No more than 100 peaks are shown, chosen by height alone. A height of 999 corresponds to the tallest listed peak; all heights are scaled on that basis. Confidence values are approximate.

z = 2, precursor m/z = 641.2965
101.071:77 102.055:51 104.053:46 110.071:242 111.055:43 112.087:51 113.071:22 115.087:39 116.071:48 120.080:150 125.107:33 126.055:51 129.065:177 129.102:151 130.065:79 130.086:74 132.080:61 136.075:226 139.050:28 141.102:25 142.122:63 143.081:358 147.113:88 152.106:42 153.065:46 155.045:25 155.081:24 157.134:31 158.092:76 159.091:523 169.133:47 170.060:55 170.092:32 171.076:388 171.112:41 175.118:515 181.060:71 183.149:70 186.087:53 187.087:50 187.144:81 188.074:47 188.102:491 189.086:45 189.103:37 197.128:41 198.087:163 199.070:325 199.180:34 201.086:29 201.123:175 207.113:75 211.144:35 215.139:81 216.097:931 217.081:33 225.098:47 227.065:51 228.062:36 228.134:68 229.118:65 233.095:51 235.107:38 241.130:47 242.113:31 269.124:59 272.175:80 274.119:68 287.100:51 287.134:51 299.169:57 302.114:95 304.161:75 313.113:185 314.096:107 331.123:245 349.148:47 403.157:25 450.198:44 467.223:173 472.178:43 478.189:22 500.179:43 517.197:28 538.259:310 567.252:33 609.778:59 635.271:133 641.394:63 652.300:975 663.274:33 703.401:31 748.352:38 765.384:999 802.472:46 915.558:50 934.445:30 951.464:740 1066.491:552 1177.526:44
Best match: NTDWLNAYER (high, 99%)
Formula: C56H80N16O19; Monoisotopic mass: 1280.5786 Da; Error: -0.1 ppm; Explained intensity: 67%; Backbone bonds with an ion: 8 of 9; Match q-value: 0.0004
What each peak is: 175.118 [y1], 304.161 [y2], 467.223 [y3], 538.259 [y4], 652.300 [y5], 765.384 [y6], 951.464 [y7], 1066.491 [y8], 216.097 [b2], 331.123 [b3], 517.197 [b4], 158.092 [y1-NH3], 287.134 [y2-NH3], 450.198 [y3-NH3], 635.271 [y5-NH3], 748.352 [y6-NH3], 934.445 [y7-NH3], 198.087 [b2-H2O], 199.070 [b2-NH3], 313.113 [b3-H2O], 314.096 [b3-NH3], 500.179 [b4-NH3], 188.102 [a2], 186.087 [internal NA], 189.086 [internal TD-CO], 207.113 [internal AY-CO], 217.081 [internal TD], 228.134 [internal LN], 235.107 [internal AY], 274.119 [internal DW-CO], 299.169 [internal LNA], 302.114 [internal DW], 349.148 [internal NAY], 403.157 [internal TDW], 478.189 [internal NAYE], 102.055 [imm(E)], 112.087 [imm(R-NH3)], 136.075 [imm(Y)], 159.091 [imm(W)], 189.103 [a2+i]

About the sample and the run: Protease for the digest: trypsin. Spectrometer: Q Exactive. The peak lists were processed by MaxQuant, which moves fragments of known charge to their 1+ m/z.